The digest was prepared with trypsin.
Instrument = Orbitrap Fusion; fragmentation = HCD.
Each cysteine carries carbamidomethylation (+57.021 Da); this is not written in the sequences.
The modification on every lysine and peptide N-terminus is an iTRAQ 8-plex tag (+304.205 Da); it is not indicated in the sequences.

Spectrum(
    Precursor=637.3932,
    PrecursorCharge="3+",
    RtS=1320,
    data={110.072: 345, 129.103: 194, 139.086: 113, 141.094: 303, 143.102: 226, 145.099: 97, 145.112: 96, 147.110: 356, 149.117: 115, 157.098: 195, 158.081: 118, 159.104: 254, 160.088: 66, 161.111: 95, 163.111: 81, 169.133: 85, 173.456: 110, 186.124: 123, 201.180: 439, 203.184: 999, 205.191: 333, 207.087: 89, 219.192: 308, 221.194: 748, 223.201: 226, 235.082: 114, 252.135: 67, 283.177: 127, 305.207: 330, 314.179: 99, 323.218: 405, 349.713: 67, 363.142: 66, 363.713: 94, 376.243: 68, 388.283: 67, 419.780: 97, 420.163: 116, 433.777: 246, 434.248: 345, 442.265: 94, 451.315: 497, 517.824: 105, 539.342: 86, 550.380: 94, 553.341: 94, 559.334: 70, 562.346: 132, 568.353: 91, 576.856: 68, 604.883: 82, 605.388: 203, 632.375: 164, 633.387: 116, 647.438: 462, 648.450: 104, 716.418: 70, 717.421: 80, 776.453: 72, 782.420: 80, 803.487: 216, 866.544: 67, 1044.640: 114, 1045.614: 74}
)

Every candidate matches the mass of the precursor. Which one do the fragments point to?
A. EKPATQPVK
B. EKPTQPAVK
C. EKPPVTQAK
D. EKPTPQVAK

EKPATQPVK (A).

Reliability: high
Fragment matches: 451.315: y1, 550.380: y2, 647.438: y3, 1044.640: y7, 434.248: b1, 866.544: b2, 433.777: b2^2, 517.824: b4^2, 568.353: b5^2, 632.375: b6^2, 559.334: b5-18^2